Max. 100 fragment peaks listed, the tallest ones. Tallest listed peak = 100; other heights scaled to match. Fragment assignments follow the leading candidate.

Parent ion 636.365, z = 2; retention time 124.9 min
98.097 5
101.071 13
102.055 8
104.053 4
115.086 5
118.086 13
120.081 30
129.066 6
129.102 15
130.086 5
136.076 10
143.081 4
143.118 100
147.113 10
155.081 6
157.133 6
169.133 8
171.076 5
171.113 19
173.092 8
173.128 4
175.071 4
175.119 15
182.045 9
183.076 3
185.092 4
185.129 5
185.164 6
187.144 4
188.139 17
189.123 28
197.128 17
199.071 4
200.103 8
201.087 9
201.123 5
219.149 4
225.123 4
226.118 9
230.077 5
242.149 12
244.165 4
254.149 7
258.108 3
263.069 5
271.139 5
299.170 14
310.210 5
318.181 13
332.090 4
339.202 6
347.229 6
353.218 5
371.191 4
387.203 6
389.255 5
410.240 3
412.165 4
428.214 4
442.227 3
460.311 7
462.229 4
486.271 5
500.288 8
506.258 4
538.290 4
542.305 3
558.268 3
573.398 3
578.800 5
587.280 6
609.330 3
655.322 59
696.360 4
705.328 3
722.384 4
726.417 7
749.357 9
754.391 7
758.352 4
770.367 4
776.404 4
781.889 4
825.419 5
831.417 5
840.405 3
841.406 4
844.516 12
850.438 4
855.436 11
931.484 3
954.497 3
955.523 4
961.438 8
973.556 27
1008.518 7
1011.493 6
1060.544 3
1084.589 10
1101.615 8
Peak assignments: imm. Q at 101.071, imm. E at 102.055, y1-H2O at 129.102, y1-NH3 at 130.086, a1 at 143.118, y1 at 147.113, b1 at 171.113, b2 at 299.170, y3 at 347.229, b3 at 428.214, y4 at 460.311, y10-H2O²⁺ at 542.305, y5 at 573.398, y8 at 844.516, y9 at 973.556, y10-NH3 at 1084.589, y10 at 1101.615
Proposed sequence: (+57.02)-IQEGDVILTVK (confidence 90%)
Molecular formula: C56H98N14O19
Calculated mass: 1270.7133 Da
Share of listed intensity explained: 31%
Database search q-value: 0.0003
Order not fixed by the main ion series: G4-V6, T9-V10

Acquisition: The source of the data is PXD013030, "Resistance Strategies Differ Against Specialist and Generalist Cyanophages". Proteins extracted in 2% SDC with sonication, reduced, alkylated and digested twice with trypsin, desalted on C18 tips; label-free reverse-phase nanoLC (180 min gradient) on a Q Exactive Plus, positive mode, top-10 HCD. Recorded for this sample: organism: Synechococcus; treatment: cyanophage infection. Cleavage enzyme: trypsin. The fragmentation method was HCD.